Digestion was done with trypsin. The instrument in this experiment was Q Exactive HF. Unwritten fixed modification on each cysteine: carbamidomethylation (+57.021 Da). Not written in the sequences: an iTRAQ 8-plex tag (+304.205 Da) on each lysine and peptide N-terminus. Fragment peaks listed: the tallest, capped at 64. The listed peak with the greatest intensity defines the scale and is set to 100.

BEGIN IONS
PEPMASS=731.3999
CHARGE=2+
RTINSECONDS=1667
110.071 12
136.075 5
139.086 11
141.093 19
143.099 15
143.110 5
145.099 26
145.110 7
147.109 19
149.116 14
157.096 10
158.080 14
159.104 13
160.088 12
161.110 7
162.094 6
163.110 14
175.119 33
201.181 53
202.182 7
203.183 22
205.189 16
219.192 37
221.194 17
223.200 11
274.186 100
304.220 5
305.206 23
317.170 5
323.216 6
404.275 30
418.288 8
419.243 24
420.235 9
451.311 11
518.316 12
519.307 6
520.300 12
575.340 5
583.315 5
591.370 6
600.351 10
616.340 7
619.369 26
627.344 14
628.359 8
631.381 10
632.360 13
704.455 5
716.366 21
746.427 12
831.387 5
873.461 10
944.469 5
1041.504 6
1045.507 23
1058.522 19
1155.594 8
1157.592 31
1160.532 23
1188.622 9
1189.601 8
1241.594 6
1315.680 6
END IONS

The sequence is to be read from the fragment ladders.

Neutral precursor mass: 1460.785 Da, from m/z 731.3999 at charge 2+.

Reading from the C-terminal end, the y series starts at water plus a proton (19.018):
y1 175.119: +156.101 = R
y2 274.186: +99.067 = V
y ion 716.366: +442.180 = a gap of unknown composition
y ion 831.387: +115.021 = D
y ion 944.469: +113.082 = L/I
y ion 1058.522: +114.053 = N
Mass difference, last y ion to MH+: 403.27 = V with the terminal +304.21

For the b series, read from the N-terminus and start from a proton (1.007):
b1 404.275: +403.268 = V with the terminal +304.21
b2 518.316: +114.041 = N
b4 746.427: +228.111 = a gap (could be D + L/I, or E + V, or M + P, in either order)
b ion 1188.622: +442.195 = a gap of unknown composition
Beyond the last b ion, up to the whole peptide (MH+, less water): 255.16 = a gap (could be R + V, in either order)

What the steps support is VNLD[442.195]VR; they leave the rest open. Leu and Ile weigh the same, so both are written L.

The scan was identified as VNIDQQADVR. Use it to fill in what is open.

442.195 Da is QQAD, whose residues add up to 442.181.
Calculated mass 1460.789 Da; observed 1460.785 Da.

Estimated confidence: high, 99%
Assigned peaks:
ion	m/z
y1+	175.12
y2+	274.19
y6+	716.37
y7+	831.39
y8+	944.47
y9+	1058.52
b1+	404.28
b2+	518.32
b4+	746.43
b8+	1188.62
y9-NH3+	1041.50